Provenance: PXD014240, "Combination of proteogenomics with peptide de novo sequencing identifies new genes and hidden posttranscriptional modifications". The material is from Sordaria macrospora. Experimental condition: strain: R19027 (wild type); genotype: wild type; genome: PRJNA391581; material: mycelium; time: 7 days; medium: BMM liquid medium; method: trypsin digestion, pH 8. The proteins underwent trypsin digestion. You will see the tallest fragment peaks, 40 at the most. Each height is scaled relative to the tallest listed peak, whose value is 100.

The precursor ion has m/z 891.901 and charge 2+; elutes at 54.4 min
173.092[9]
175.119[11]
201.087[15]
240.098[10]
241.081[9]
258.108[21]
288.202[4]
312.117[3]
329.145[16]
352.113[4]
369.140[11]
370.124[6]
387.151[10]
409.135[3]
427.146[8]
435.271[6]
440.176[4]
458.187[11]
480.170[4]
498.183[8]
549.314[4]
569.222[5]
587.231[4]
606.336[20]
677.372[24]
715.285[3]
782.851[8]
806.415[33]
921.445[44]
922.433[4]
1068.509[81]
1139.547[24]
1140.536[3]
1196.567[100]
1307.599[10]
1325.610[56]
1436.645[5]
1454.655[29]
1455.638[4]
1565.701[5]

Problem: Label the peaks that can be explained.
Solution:
m/z 173.092: a2
m/z 175.119: y1
m/z 201.087: b2
m/z 240.098: int(EQ-H2O)
m/z 258.108: int(EQ)
m/z 288.202: y2
m/z 312.117: b3-NH3
m/z 329.145: b3
m/z 369.140: int(EQE-H2O)
m/z 387.151: int(EQE)
m/z 435.271: y3
m/z 440.176: b4-H2O
m/z 458.187: b4
m/z 549.314: y4
m/z 569.222: b5-H2O
m/z 587.231: b5
m/z 606.336: y5
m/z 677.372: y6
m/z 715.285: b7
m/z 782.851: y14-H2O²⁺
m/z 806.415: y7
m/z 921.445: y8
m/z 1068.509: y9
m/z 1139.547: y10
m/z 1196.567: y11
m/z 1307.599: y12-H2O
m/z 1325.610: y12
m/z 1436.645: y13-H2O
m/z 1454.655: y13

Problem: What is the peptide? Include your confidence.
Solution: {"AEQEEGAFDEAGNFIR": 0.99}